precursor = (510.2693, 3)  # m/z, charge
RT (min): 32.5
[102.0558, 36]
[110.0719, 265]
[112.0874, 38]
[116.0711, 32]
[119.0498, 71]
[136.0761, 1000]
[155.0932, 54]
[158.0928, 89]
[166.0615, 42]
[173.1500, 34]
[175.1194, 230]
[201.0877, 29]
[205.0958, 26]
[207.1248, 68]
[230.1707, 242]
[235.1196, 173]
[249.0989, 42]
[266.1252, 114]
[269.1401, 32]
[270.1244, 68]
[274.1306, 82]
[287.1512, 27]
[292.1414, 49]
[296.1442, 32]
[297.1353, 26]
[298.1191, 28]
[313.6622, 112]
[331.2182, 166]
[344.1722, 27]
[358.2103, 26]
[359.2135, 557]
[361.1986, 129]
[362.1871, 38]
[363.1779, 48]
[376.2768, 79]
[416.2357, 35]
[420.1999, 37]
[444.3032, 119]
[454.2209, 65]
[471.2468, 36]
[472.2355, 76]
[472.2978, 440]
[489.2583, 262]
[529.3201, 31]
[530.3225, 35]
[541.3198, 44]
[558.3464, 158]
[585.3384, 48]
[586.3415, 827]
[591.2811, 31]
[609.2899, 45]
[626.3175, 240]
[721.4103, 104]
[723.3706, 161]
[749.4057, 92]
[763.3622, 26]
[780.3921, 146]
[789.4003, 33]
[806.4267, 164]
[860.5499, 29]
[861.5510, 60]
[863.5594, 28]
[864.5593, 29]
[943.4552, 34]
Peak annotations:
- 102.06: imm(E)
- 110.07: imm(H)
- 112.09: imm(R-17)
- 136.08: imm(Y)
- 158.09: y_1-17
- 175.12: y_1
- 207.12: PH-28 internal
- 230.17: whole tag
- 235.12: PH internal
- 266.13: HQ internal
- 292.14: GPH internal
- 313.66: y_4(2+)
- 331.22: a_1
- 344.17: y_2-17
- 359.21: b_1
- 361.20: y_2
- 362.19: y_5(2+)
- 363.18: PHQ internal
- 420.20: GPHQ internal
- 444.30: a_2
- 471.25: y_3-18
- 472.24: y_7(2+)
- 472.30: b_2
- 489.26: y_3
- 558.35: a_3
- 586.34: b_3
- 609.29: y_4-17
- 626.32: y_4
- 721.41: a_4
- 723.37: y_5
- 749.41: b_4
- 763.36: y_6-17
- 780.39: y_6
- 789.40: b_5-17
- 806.43: b_5
- 943.46: y_7
Candidate: (tmt)-ELNYGPHQWR, secure
PTMs: a TMT 6/10/11-plex tag on the N-terminus | Formula: C67[13C]4H102N19[15N]O18 | Monoisotopic mass: 1527.7786 Da | Mass error: +4.9 ppm | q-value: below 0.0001 | Protein's organism: Escherichia coli

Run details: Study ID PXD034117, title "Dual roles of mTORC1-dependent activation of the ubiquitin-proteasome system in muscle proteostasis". The sample derives from Mus musculus. Recorded for this sample: material: skeletal muscle. Cleaved with trypsin. The instrument was Q Exactive HF.